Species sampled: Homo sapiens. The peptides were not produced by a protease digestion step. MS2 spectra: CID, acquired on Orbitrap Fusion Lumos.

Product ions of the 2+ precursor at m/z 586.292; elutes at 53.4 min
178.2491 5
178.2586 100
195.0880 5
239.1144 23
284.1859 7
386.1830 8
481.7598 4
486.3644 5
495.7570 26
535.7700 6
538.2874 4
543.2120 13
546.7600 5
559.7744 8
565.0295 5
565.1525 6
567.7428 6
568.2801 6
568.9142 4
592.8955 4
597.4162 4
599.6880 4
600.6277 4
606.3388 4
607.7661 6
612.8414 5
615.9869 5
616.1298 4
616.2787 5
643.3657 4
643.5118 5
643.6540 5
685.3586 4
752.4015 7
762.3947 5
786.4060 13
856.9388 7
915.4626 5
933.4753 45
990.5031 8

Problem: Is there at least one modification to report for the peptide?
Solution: No, none.

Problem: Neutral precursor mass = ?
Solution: 1170.569 Da = 2 × (m/z − 1.00728).

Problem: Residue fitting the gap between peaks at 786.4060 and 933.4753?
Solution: Subtraction gives 147.0693, which matches the residue mass of phenylalanine (F) (147.0684).

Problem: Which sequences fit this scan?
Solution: THFTFKDLY [almost certain]

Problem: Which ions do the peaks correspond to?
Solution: 933.4753 is y7; 495.7570 is b8^2+; 239.1144 is b2; 786.4060 is y6; 386.1830 is b3; 990.5031 is b8; 535.7700 is y8^2+; 762.3947 is b6; 915.4626 is y7-H2O; 685.3586 is y5; 538.2874 is y4